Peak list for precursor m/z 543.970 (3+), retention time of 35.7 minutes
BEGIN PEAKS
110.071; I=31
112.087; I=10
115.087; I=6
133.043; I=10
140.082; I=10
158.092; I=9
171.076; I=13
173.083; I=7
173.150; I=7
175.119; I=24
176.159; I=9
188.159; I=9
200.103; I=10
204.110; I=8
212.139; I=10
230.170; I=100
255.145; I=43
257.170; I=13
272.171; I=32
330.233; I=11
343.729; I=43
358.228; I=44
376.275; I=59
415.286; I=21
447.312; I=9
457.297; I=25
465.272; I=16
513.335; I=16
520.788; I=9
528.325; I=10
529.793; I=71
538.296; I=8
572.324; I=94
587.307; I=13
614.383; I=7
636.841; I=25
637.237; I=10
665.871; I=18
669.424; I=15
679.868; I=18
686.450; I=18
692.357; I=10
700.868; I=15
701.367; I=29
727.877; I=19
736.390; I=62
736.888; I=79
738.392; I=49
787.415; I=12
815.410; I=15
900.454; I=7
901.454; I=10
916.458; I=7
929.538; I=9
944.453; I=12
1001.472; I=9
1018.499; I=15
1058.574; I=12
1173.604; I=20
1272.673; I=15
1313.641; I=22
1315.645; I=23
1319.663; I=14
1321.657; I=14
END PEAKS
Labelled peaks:
* 175.119 = y1 +R
* 272.171 = y2 +P
* 686.450 = y4 +GK[TMT6plex]
* 343.729 = y4^2
* 929.538 = y6 +NE
* 465.272 = y6^2
* 1058.574 = y7 +E
* 529.793 = y7^2
* 1173.604 = y8 +D
* 587.307 = y8^2
* 1272.673 = y9 +V
* 636.841 = y9^2
* 358.228 = b1 +[TMT6plex]-Q
* 457.297 = b2 +V
* 572.324 = b3 +D
* 701.367 = b4 +E
* 815.410 = b5 +N
* 944.453 = b6 +E
* 1001.472 = b7 +G
* 679.868 = b8^2 +K[TMT6plex]
* 158.092 = y1-NH3
* 255.145 = y2-NH3
* 669.424 = y4-NH3
* 520.788 = y7-H2O^2
* 330.233 = a1
* 787.415 = a5
* 916.458 = a6
* 538.296 = parent-NH3^3
* 415.286 = internal GK[TMT6plex]
* 112.087 = imm R-NH3
* 230.170 = whole tag
Putative IDs: {"[TMT6plex]-QVDENEGK[TMT6plex]PR": "99%"}
Formula: C63[13C]8H118N18[15N]2O23
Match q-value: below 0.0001
Residues the ladder does not order: none

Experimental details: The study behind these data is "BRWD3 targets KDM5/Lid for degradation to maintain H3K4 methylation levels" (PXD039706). The analysed material came from Drosophila melanogaster. The protein sample was treated with trypsin for digestion. Fragmentation was carried out by HCD, with Orbitrap Fusion as the instrument.